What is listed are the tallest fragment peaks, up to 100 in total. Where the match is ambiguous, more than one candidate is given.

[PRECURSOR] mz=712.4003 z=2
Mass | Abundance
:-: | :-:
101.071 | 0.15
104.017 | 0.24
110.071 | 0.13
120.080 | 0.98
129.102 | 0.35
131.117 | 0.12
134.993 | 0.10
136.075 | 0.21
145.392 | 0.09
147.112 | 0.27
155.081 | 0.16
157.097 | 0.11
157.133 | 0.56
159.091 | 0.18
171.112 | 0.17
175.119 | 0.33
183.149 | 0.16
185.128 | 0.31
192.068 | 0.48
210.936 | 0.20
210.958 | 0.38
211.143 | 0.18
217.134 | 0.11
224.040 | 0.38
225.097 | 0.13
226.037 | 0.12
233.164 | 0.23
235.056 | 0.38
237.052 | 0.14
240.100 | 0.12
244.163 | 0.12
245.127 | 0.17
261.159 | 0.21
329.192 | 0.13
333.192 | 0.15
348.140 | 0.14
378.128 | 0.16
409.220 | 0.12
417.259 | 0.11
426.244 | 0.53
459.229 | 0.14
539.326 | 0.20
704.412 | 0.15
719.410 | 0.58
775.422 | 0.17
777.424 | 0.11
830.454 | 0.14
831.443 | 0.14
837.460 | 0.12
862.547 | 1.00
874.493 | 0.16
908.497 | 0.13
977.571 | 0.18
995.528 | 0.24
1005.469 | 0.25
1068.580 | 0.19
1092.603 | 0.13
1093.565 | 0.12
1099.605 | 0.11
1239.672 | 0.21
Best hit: AIFDDPLLLPGPR - high
Formula: C67H106N16O18
Calculated monoisotopic mass: 1422.7871 Da
Mass error: -0.7 ppm
Share of listed intensity explained: 35%
Bond coverage: 8 of 12
Fragment matches: 175.119 y1 | 329.192 y3 | 426.244 y4 | 539.326 y5 | 862.547 y8 | 977.571 y9 | 1092.603 y10 | 1239.672 y11 | 185.128 b2 | 409.220 y4-NH3 | 157.133 a2 | 378.128 FDD internal | 120.080 immonium F

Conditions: Digestion of the proteins employed trypsin. MS used: Q Exactive HF.